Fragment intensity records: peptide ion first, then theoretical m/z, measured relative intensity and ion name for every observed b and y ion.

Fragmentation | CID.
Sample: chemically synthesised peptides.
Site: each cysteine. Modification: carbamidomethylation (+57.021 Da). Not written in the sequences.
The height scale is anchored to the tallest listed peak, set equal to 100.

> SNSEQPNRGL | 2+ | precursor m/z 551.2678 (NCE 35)
ion 189.123: 6.0 y2
ion 202.082: 17.0 b2
ion 289.114: 10.0 b3
ion 342.693: 4.0 y6^2+
ion 345.224: 28.0 y3
ion 407.214: 3.0 y7^2+
ion 418.157: 26.0 b4
ion 450.730: 11.0 y8^2+
ion 457.210: 24.0 b8^2+
ion 459.267: 8.0 y4
ion 485.720: 15.0 b9^2+
ion 507.752: 8.0 y9^2+
ion 556.320: 100.0 y5
ion 643.268: 3.0 b6
ion 684.379: 52.0 y6
ion 757.311: 4.0 b7
ion 813.421: 19.0 y7
ion 900.453: 35.0 y8
ion 913.412: 11.0 b8

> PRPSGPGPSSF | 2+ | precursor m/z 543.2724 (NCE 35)
ion 166.086: 7.0 y1
ion 253.118: 19.0 y2
ion 254.161: 77.0 b2
ion 296.664: 2.0 b6^2+
ion 325.174: 4.0 b7^2+
ion 340.150: 2.0 y3
ion 351.214: 1.0 b3
ion 373.701: 25.0 b8^2+
ion 417.217: 27.0 b9^2+
ion 437.203: 29.0 y4
ion 438.246: 30.0 b4
ion 460.733: 46.0 b10^2+
ion 494.225: 5.0 y5
ion 495.267: 31.0 b5
ion 591.277: 24.0 y6
ion 592.320: 11.0 b6
ion 648.299: 20.0 y7
ion 649.342: 61.0 b7
ion 735.331: 1.0 y8
ion 746.394: 2.0 b8
ion 832.384: 100.0 y9
ion 833.426: 41.0 b9
ion 920.458: 4.0 b10
ion 988.485: 3.0 y10

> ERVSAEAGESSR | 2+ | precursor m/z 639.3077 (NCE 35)
ion 262.151: 1.0 y2
ion 286.151: 6.0 b2
ion 349.183: 17.0 y3
ion 368.167: 2.0 y7^2+
ion 465.220: 1.0 b9^2+
ion 472.251: 2.0 b4
ion 478.226: 2.0 y4
ion 496.736: 1.0 y10^2+
ion 535.247: 6.0 y5
ion 543.289: 7.0 b5
ion 574.786: 100.0 y11^2+
ion 606.284: 26.0 y6
ion 672.331: 17.0 b6
ion 735.327: 6.0 y7
ion 743.368: 4.0 b7
ion 800.390: 4.0 b8
ion 806.364: 5.0 y8
ion 893.396: 11.0 y9
ion 929.432: 21.0 b9
ion 992.464: 19.0 y10
ion 1016.464: 2.0 b10
ion 1103.496: 5.0 b11

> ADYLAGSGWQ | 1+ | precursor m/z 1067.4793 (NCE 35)
ion 333.156: 2.0 y2
ion 477.209: 4.0 y4
ion 534.231: 28.0 y5
ion 591.277: 2.0 b6
ion 605.268: 23.0 y6
ion 678.309: 15.0 b7
ion 718.352: 10.0 y7
ion 735.331: 14.0 b8
ion 881.415: 9.0 y8
ion 921.410: 100.0 b9